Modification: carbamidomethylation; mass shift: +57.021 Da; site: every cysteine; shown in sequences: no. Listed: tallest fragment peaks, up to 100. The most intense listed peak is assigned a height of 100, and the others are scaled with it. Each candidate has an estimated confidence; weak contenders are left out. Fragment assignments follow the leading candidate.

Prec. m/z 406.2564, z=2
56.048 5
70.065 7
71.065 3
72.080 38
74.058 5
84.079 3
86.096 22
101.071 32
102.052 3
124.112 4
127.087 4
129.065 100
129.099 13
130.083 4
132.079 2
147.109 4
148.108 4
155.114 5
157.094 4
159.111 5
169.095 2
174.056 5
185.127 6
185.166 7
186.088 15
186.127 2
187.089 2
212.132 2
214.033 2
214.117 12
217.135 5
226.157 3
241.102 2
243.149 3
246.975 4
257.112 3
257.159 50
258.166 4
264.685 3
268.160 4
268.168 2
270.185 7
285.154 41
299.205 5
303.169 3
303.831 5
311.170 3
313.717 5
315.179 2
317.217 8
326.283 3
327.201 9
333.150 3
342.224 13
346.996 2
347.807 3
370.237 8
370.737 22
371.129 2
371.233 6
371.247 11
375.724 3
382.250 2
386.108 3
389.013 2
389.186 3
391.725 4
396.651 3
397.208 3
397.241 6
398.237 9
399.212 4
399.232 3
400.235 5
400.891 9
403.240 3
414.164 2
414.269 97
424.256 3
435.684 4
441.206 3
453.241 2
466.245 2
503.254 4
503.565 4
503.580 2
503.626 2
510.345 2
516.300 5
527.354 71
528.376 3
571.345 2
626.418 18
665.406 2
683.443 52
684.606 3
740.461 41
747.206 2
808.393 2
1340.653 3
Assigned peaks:
y3+	317.217
y4+	414.269
y5+	527.354
y6+	626.418
y6++	313.717
y7+	683.443
y7++	342.224
y8+	740.461
y8++	370.737
b2+	129.065
b3+	186.088
b4+	285.154
b5+	398.237
b8+	665.406
y3-H2O+	299.205
y4-NH3+	397.241
a2+	101.071
a4+	257.159
internal GGV	214.117
internal GGVL	327.201
imm. P	70.065
imm. V	72.080
imm. K-NH3	84.079
imm. L/I	86.096
b3+ isotope	187.089
Proposed peptide: AGGVLPGIK - confident
Modified residues: none | Molecular formula: C37H66N10O10 | Precursor error: +2.3 ppm | Matched intensity: 71% | Observed mass: 810.498 Da

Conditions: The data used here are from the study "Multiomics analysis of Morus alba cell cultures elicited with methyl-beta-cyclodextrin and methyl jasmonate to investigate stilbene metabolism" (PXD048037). The biological material was derived from Morus alba. Protease: trypsin. Note that the data were acquired on 6550 iFunnel Q-TOF LC/MS with CID fragmentation.